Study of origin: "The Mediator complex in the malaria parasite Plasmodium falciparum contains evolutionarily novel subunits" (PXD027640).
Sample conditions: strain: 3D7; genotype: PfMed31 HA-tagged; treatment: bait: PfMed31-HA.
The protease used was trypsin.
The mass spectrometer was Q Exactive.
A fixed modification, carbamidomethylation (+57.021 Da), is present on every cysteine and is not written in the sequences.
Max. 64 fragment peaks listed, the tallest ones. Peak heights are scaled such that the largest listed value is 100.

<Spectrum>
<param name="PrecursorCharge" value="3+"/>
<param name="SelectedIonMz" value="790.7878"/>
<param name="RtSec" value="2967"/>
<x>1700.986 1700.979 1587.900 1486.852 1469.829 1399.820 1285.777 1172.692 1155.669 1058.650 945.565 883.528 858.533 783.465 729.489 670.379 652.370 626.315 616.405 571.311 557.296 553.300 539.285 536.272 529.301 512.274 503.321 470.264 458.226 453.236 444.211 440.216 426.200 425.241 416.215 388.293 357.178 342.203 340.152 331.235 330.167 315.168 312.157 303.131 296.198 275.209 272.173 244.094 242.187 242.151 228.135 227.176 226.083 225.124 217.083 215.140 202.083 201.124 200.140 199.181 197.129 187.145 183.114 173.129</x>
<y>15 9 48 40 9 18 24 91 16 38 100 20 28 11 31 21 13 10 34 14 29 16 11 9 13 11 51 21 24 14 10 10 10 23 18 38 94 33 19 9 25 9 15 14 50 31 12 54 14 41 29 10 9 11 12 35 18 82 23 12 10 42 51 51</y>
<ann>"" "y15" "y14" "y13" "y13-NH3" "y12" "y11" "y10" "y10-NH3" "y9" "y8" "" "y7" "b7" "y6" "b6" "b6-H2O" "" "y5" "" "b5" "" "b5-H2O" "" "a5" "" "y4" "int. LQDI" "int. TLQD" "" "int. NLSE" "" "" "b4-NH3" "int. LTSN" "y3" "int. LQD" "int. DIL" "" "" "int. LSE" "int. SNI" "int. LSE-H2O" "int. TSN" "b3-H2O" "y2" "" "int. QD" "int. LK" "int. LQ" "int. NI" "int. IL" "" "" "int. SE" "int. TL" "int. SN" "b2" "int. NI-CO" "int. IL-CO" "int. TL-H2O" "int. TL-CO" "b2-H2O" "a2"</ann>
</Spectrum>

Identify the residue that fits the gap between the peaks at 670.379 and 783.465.
Taking the difference yields 113.086, in agreement with leucine or isoleucine (L/I), residue mass 113.084.

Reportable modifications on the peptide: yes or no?
None to report.

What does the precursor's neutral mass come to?
2369.342 Da, calculated as (m/z − 1.00728) × 3.

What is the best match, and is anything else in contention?
1) VTLQDILTSNINLSEIIDLKK | high, 99%

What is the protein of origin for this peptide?
Uncharacterized protein (PF3D7_0526800, Q8I3J7), residues 210 to 230.

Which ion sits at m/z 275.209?
m/z 275.209 is y2: the last 2 residues (KK), charge 1+.